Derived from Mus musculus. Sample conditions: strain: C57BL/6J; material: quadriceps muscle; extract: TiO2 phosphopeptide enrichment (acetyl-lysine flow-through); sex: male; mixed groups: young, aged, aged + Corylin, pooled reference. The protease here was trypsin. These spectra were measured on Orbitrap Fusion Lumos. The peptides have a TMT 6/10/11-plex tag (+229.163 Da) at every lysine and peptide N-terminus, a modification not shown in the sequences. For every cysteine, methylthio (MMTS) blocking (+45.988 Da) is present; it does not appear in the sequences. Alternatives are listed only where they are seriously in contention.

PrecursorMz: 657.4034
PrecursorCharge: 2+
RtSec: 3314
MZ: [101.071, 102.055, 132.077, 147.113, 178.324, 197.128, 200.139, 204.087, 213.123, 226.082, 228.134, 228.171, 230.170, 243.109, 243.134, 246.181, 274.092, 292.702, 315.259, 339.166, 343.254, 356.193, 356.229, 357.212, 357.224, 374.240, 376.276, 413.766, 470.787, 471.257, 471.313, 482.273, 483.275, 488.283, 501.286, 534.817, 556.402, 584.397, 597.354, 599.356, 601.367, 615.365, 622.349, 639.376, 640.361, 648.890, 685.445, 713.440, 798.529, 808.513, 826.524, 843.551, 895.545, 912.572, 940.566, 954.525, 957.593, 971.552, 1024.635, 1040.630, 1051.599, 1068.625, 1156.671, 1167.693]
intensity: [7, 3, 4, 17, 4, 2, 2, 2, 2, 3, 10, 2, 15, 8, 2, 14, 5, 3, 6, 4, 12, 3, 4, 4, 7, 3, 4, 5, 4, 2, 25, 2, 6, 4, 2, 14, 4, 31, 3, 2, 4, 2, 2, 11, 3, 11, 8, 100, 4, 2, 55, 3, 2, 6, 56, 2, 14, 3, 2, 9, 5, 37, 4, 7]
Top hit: LLQELDVVR
Estimated confidence: low, 40%
Other contenders: LLQLEDVVR (very low, 35%)
Measured neutral mass: 1312.792 Da
Fragment matches for the first candidate: 101.071 (imm. Q) | 102.055 (imm. E) | 230.170 (intact tag) | 243.134 (int(EL)) | 315.259 (a(1)) | 343.254 (b(1)) | 356.229 (y(3)-NH3) | 471.257 (y(4)-NH3) | 488.283 (y(4)) | 556.402 (a(3)) | 584.397 (b(3)) | 601.367 (y(5)) | 648.890 (precursor-NH3²⁺) | 685.445 (a(4)) | 713.440 (b(4)) | 798.529 (a(5)) | 808.513 (b(5)-H2O) | 826.524 (b(5)) | 954.525 (y(8)-NH3) | 971.552 (y(8))